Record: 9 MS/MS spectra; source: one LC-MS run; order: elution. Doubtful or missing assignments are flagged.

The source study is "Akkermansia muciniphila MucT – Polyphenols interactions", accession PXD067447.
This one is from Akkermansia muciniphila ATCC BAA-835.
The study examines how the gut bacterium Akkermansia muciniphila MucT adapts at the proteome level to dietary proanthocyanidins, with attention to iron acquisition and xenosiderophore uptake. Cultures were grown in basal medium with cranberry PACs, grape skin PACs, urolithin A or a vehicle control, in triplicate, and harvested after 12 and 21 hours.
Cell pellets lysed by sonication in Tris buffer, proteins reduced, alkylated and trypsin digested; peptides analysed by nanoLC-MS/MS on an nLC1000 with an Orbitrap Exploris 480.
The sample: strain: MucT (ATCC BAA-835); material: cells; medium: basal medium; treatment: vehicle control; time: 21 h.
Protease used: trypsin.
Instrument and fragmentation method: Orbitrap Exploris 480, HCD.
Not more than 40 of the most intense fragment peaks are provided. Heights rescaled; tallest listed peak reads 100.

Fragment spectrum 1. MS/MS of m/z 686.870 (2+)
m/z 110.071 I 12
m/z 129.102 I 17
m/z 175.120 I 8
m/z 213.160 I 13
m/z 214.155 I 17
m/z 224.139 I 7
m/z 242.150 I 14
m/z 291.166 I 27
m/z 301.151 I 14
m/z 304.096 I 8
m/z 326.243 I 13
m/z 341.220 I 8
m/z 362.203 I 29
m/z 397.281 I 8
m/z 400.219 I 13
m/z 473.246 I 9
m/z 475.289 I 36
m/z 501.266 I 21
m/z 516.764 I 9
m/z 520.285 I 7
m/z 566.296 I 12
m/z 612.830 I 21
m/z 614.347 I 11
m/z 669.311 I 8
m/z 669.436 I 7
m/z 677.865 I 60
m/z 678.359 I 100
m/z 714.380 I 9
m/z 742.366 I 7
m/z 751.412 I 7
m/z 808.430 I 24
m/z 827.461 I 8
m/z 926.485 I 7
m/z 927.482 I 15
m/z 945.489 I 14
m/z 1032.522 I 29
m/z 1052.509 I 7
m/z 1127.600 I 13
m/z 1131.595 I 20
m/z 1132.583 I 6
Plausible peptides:
1. QLVSHGHITVN[-17.0265]GK (leaning, 75%)
Fragment ions: [(678.359, "precursor-NH3++"), (677.865, "precursor-H2O++"), (1032.522, "y10"), (808.430, "y8"), (501.266, "y5"), (1131.595, "y11"), (129.102, "y1-H2O"), (214.155, "a2"), (927.482, "y9-H2O"), (242.150, "b2"), (301.151, "y3"), (945.489, "y9"), (213.160, "int LV"), (400.219, "y4"), (566.296, "y11++"), (110.071, "immonium H"), (614.347, "y6"), (473.246, "y9++"), (516.764, "y10++"), (341.220, "b3"), (742.366, "b7-NH3"), (751.412, "y7"), (224.139, "b2-H2O")]

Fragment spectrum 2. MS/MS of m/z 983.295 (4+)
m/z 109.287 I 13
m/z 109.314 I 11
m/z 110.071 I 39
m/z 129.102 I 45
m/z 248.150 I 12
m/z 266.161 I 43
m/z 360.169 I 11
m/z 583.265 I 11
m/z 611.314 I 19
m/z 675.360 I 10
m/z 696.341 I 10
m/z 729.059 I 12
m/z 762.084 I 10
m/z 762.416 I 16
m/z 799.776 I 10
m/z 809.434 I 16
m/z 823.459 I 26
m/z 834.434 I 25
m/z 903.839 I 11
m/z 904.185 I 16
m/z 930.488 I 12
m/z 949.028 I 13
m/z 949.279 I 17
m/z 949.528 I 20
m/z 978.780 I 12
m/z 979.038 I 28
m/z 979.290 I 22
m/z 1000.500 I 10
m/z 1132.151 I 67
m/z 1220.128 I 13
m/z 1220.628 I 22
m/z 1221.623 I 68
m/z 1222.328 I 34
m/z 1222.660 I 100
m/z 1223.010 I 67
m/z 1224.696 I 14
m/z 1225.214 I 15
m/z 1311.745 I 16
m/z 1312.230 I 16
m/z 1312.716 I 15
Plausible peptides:
1. HKAMDLIGDLTLC[+71.0371]GKPILGHVIAIKPGHGPNTELTAK (doubtful, 35%)
Fragment ions: [(1222.660, "y35+++ iso1"), (1221.623, "y12"), (1132.151, "y22++"), (129.102, "y1-H2O"), (266.161, "b2"), (110.071, "immonium H"), (1222.328, "y35+++"), (979.038, "precursor-NH3++++"), (823.459, "b23+++"), (834.434, "b15++"), (979.290, "precursor-NH3++++ iso1"), (949.528, "y36++++ iso2"), (611.314, "y12++"), (949.279, "y36++++ iso1"), (1311.745, "y25++"), (809.434, "b7"), (762.416, "b21+++ iso1"), (1224.696, "y24++"), (949.028, "y36++++"), (248.150, "b2-H2O"), (930.488, "y9"), (729.059, "b20+++"), (978.780, "precursor-H2O++++"), (360.169, "int C[+71.0371]GK"), (583.265, "b5"), (903.839, "b25+++"), (762.084, "b21+++"), (696.341, "b6"), (799.776, "b22+++"), (675.360, "y13++")]

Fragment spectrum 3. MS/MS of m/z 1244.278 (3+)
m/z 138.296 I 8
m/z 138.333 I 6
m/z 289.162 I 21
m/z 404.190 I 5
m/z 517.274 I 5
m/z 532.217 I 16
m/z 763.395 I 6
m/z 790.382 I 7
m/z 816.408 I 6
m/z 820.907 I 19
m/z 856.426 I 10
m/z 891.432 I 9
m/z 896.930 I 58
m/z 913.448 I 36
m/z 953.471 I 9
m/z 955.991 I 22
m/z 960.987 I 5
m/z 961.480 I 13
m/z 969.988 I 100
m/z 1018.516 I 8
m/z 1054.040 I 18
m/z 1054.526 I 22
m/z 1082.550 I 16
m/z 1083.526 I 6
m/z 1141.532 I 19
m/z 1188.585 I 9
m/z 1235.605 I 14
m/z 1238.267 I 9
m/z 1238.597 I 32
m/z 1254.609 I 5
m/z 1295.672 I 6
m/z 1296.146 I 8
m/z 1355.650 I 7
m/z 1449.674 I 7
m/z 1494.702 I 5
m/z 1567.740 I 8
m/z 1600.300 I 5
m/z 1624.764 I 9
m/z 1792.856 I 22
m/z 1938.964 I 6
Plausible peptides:
1. C[+71.0371]KNDKRPEILGAEDANLPAGPDTISYTSWLDNR (leaning, 65%)
Fragment ions: [(969.988, "b17++"), (896.930, "y16++"), (913.448, "b16++"), (1238.597, "precursor-NH3+++"), (1792.856, "y16"), (289.162, "y2"), (1141.532, "y9"), (820.907, "b14++"), (1054.040, "b19++"), (1082.550, "b20++"), (532.217, "b4"), (961.480, "b17-NH3++"), (856.426, "b15++"), (1188.585, "b22++"), (891.432, "y7"), (953.471, "y17++"), (1238.267, "precursor-H2O+++"), (1624.764, "y14"), (1018.516, "b18++"), (1567.740, "y13"), (1355.650, "y11"), (790.382, "y6"), (1938.964, "b17"), (816.408, "b6"), (763.395, "b13++"), (960.987, "b17-H2O++"), (1600.300, "y29++"), (517.274, "y4"), (404.190, "y3"), (1254.609, "y10")]

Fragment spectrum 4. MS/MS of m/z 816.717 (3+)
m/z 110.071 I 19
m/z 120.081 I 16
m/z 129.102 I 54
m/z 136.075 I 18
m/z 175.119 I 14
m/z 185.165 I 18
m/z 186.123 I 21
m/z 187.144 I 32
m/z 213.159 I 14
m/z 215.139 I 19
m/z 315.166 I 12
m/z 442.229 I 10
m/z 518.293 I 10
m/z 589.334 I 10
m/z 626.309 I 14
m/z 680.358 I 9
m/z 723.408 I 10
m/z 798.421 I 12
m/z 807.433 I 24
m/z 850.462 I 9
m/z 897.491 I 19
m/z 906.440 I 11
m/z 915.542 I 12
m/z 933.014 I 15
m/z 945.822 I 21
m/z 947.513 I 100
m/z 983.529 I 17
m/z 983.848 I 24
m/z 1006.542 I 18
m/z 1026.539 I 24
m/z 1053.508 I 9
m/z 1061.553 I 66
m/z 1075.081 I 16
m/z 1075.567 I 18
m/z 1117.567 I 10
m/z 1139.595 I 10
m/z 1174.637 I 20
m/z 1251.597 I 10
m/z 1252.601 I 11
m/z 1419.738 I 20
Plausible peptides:
1. SSAMVQELDYAPTFCDVAGVNTK via the M+2 peak (tentative, 60%)
Fragment ions: [(129.102, "y1-H2O"), (136.075, "immonium Y"), (120.081, "immonium F"), (626.309, "y12++"), (906.440, "y9"), (518.293, "y5"), (589.334, "y6"), (1053.508, "y10")]

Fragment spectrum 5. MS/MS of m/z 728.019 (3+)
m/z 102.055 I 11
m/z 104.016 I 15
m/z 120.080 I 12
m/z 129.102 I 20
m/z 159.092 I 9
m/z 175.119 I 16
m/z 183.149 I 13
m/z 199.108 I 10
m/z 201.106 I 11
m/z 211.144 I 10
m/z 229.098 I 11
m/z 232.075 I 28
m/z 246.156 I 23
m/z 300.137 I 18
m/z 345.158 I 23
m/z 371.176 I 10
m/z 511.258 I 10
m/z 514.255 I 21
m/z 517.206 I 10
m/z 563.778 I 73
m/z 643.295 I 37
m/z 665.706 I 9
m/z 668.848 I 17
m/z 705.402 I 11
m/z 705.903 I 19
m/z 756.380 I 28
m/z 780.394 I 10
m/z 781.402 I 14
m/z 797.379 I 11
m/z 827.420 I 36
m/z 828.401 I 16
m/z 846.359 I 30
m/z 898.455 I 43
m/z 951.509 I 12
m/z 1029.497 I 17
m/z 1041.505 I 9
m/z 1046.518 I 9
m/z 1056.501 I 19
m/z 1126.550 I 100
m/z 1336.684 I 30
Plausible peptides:
1. C[+71.0371]GIGDVTEPLPMAAIEAMHR (leaning, 70%)
Fragment ions: [(1126.550, "y10"), (563.778, "y10++"), (898.455, "y8"), (643.295, "y5"), (827.420, "y7"), (1336.684, "y12"), (846.359, "b8"), (756.380, "y6"), (232.075, "b2"), (345.158, "b3"), (514.255, "y4"), (1056.501, "b10"), (300.137, "int PMA"), (1029.497, "y9"), (668.848, "y12++"), (175.119, "y1"), (183.149, "int PL-CO"), (102.055, "immonium E"), (371.176, "int PMAA"), (211.144, "int PL"), (517.206, "b5")]

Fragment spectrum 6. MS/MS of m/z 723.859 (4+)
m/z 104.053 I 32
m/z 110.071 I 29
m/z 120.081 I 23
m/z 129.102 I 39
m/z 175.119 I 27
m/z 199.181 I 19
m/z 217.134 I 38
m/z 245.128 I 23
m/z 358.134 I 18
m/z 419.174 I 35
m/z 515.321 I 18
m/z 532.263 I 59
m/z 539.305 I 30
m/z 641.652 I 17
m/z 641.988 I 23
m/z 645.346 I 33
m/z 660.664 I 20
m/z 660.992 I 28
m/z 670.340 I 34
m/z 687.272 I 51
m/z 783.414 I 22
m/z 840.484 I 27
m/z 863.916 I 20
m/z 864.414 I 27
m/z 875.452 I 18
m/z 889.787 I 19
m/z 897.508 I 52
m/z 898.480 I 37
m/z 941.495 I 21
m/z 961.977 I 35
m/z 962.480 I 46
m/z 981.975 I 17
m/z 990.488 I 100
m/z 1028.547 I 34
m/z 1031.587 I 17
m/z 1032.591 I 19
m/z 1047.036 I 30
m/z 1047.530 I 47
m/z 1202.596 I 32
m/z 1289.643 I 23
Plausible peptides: not identified

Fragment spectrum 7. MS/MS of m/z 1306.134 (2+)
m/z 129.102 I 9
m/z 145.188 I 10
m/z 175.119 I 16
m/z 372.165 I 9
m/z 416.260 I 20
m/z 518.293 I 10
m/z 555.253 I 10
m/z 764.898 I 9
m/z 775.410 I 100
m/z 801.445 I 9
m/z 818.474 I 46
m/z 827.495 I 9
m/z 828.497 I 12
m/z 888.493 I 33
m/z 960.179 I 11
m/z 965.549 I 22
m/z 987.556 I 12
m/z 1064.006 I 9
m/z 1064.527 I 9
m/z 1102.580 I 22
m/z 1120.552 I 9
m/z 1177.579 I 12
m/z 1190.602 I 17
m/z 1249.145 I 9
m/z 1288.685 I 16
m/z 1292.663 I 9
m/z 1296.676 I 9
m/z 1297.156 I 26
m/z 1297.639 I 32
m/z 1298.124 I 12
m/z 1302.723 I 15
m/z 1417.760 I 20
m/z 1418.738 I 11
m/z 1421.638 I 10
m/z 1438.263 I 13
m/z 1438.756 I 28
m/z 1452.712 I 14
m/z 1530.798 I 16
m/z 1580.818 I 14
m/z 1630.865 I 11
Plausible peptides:
1. AWNLC[+71.0371]DEKKFDEAMEVLTELR (doubtful, 35%)
Fragment ions: [(1297.639, "precursor-NH3++"), (1190.602, "y10"), (175.119, "y1"), (1452.712, "y12"), (1580.818, "y13"), (1177.579, "y19++"), (518.293, "y4"), (1421.638, "b11"), (1120.552, "y18++"), (372.165, "b3"), (1064.006, "y17++")]

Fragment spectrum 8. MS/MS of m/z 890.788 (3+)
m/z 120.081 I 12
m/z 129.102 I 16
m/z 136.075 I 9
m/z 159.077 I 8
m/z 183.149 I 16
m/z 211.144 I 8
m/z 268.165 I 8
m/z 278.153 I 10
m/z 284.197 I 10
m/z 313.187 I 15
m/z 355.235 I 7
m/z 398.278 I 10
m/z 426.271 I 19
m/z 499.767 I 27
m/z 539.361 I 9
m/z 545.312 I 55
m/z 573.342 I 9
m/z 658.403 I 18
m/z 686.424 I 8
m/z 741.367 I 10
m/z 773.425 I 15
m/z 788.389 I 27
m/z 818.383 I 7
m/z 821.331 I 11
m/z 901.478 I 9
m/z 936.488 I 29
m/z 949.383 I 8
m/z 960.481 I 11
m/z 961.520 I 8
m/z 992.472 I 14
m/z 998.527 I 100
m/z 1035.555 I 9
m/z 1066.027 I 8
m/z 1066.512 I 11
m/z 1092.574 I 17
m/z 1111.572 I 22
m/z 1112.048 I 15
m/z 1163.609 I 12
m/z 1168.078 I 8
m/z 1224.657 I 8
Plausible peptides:
1. LGIAALFPKEMGM[+15.9949]MAGVYDIPGIMK via the M+1 peak (doubtful, 35%)
2. LGIAALFPKEMGMM[+15.9949]AGVYDIPGIMK via the M+1 peak (doubtful, 30%)
3. LGIAALFPKEM[+15.9949]GMMAGVYDIPGIMK via the M+1 peak (doubtful, 30%)
Fragment ions, assuming the first: [(545.312, "y5"), (936.488, "y8"), (1111.572, "b21++"), (426.271, "b5"), (658.403, "y6"), (1092.574, "y10"), (129.102, "y1-H2O"), (183.149, "int IP-CO"), (313.187, "int GIAA"), (773.425, "y7"), (992.472, "y18++"), (1163.609, "y11"), (120.081, "immonium F"), (960.481, "y18-CH4SO++"), (278.153, "y2"), (398.278, "a5"), (284.197, "b3"), (1035.555, "y9"), (539.361, "b6"), (136.075, "immonium Y"), (686.424, "b7"), (211.144, "int IP"), (268.165, "int IPG"), (355.235, "b4")]

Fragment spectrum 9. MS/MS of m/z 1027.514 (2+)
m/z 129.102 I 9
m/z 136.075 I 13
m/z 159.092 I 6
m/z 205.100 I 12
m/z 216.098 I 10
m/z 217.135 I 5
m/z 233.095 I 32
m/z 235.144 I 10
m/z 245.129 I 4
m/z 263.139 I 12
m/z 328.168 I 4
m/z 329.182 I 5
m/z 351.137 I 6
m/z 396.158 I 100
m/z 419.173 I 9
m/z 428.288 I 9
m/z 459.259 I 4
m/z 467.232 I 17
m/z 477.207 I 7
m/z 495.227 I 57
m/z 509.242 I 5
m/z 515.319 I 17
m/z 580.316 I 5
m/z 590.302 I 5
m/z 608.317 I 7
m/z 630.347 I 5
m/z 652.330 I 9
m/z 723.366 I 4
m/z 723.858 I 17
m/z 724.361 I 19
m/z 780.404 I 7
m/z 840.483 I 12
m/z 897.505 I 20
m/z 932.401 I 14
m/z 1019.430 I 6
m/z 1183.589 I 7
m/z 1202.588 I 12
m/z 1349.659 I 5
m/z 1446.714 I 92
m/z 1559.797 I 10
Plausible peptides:
1. TMYVIPFC[+71.0371]MGPLDSPLAK (leaning, 70%)
Fragment ions: [(396.158, "b3"), (1446.714, "y13"), (495.227, "b4"), (233.095, "b2"), (897.505, "y9"), (724.361, "y13++ iso1"), (723.858, "y13++"), (467.232, "a4"), (515.319, "y5"), (136.075, "immonium Y"), (205.100, "a2"), (263.139, "int YV"), (1202.588, "y11"), (840.483, "y8"), (1559.797, "y14"), (235.144, "int YV-CO"), (129.102, "y1-H2O"), (419.173, "int PFC[+71.0371]"), (428.288, "y4"), (608.317, "b5"), (780.404, "y14++"), (217.135, "int PF-CO"), (1349.659, "y12"), (590.302, "b5-H2O"), (580.316, "a5"), (630.347, "y6"), (245.129, "int PF")]